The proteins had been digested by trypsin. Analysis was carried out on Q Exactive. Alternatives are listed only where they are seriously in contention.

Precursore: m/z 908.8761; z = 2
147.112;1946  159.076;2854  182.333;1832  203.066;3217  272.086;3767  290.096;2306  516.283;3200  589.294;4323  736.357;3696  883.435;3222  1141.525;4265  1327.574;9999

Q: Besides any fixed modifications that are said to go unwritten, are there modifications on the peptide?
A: No modifications to list.

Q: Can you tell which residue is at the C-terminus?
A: It is lysine (K).

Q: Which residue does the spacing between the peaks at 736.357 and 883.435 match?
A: For a gap of 147.078, the match is phenylalanine (F), with residue mass 147.068.

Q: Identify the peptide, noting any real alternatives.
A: SDSAEGEEEFFANDAAK - high

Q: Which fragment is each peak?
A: y1+ +K (147.11); y6+ (589.29); y7+ +F (736.36); y8+ +F (883.44); y10+ +EE (1141.53); y12+ +GE (1327.57); b2+ +SD (203.07); b3+ +S (290.10); b3-H2O+ (272.09); internal SA (159.08)

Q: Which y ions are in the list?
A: y1, y6, y7, y8, y10 and y12.

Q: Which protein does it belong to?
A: 60S ribosomal protein L6 (RL6, B8CBR7, Thalassiosira pseudonana), residues 112 to 128.